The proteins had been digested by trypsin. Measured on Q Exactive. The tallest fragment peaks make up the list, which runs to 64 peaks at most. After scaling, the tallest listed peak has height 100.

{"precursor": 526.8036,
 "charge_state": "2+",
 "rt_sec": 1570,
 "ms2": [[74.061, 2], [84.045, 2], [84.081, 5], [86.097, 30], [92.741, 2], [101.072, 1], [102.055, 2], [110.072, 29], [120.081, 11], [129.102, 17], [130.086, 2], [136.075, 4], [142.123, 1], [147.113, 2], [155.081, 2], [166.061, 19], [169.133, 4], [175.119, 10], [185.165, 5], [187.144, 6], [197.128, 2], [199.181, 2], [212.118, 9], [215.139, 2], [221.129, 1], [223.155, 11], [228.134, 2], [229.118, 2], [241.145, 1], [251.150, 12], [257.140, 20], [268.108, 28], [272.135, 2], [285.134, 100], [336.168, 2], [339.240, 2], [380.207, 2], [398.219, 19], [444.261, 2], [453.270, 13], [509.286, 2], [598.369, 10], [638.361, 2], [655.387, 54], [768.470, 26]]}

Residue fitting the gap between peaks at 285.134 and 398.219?
Gap: 113.085 | Match: leucine or isoleucine (L/I) | Residue mass: 113.084

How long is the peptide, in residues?
Residues: 9.

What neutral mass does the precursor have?
Multiplying (m/z − 1.00728) by 2 gives a neutral mass of 1051.593 Da.

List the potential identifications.
FHLGPVLNR
Assignment confidence: 0.99

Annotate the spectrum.
285.13 b2; 655.39 y6; 86.10 imm(L/I); 110.07 imm(H); 768.47 y7; 257.14 a2; 398.22 b3; 453.27 y8++; 251.15 int. HL; 120.08 imm(F); 223.16 int. HL-CO; 175.12 y1; 598.37 y5; 169.13 int. PV-CO; 228.13 int. LN; 638.36 y6-NH3; 380.21 b3-H2O; 197.13 int. PV; 155.08 int. GP; 272.14 y2-NH3

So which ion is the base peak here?
The ion at m/z 285.134 is b2, corresponding to the first 2 residues (FH), charge 1+.

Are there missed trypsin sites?
Count: 0.

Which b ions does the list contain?
b2 and b3.

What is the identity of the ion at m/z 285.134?
Identity of m/z 285.134: b2 - the first 2 residues (FH), charge 1+.